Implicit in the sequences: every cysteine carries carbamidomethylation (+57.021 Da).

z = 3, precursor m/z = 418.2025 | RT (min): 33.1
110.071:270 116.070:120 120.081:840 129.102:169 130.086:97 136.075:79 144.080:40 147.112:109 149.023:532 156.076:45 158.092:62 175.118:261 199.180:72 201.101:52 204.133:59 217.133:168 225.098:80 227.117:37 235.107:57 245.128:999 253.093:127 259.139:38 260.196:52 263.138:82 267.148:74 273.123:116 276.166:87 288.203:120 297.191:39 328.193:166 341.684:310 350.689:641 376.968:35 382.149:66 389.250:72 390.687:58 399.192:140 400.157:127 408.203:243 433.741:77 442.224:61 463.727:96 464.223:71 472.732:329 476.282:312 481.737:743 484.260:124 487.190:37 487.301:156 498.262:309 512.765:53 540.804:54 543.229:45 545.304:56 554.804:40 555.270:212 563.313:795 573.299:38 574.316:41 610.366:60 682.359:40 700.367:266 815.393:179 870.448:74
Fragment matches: y1 (175.118); y2 (276.166); y3 (389.250); y4 (476.282); y5 (563.313); y6 (700.367); y6++ (350.689); y7 (815.393); y7++ (408.203); y8++ (481.737); y9++ (555.270); y1-NH3 (158.092); y2-NH3 (259.139); y5-H2O (545.304); y6-H2O (682.359); y6-H2O++ (341.684); y8-H2O++ (472.732); b2-H2O (273.123); a1 (116.070); a2 (263.138); int(HS) (225.098); int(DH) (253.093); int(FDHS) (487.190); H immonium (110.071); F immonium (120.081)
Rank 1: [+42.0106]-TFFDHSSLTR (confidence 0.99)
Theoretical neutral mass: 1251.5884 Da
Precursor error: -2.2 ppm
Taxon: Homo sapiens
Residues whose order the peaks leave open: none

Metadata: Biological source: Homo sapiens. The enzyme used for digestion was trypsin. Precursor fragmentation: HCD.